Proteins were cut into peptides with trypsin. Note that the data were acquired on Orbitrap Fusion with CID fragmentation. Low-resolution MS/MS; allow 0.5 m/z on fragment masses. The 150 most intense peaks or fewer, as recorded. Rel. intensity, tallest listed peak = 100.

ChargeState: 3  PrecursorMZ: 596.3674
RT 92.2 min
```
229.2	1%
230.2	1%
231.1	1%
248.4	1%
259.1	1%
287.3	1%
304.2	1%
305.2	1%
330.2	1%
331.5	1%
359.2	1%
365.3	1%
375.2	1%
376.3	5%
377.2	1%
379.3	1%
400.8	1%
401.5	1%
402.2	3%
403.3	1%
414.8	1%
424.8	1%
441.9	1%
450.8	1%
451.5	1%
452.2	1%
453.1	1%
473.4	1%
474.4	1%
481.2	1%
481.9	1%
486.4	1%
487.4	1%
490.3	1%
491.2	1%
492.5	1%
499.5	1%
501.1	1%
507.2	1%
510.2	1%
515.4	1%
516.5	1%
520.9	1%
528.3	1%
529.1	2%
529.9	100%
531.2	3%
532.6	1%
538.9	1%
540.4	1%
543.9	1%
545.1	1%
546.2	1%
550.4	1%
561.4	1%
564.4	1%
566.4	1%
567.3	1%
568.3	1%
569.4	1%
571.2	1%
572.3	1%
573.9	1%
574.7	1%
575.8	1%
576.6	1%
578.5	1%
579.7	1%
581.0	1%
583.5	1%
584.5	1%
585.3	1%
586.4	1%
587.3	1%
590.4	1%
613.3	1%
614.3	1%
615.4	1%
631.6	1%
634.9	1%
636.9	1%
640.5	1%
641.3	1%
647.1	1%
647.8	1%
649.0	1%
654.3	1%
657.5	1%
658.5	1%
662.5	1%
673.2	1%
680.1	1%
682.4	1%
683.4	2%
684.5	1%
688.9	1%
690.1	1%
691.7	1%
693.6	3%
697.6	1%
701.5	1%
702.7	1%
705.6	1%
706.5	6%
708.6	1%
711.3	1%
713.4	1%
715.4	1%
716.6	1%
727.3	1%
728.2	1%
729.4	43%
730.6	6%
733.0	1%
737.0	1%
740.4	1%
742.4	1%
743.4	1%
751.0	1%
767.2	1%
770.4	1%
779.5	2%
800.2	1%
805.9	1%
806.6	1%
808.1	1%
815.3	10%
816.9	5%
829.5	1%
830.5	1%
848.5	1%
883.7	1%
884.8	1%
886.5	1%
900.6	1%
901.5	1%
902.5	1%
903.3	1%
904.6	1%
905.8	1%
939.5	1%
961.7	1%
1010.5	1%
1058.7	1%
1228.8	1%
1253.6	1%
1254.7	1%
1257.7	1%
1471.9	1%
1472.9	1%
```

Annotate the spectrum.
y1 +K[TMT6plex] (376.3); y5 2+ (529.9); y8 2+ +IVD (693.6); b2 +[TMT6plex]-GD (402.2); b5 +IVD (729.4); b9 2+ (706.5); y1 isotope (377.2); b2 isotope (403.3)

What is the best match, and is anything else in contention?
[TMT6plex]-GDIVDPLK[TMT6plex]DK[TMT6plex]
How sure: 99%
Other possibilities: none found

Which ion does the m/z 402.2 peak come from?
m/z 402.2 is identified as b2, representing the first 2 residues (GD), charge 1+.

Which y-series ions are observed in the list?
y1, y5 and y8.

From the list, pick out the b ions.
b2, b5 and b9.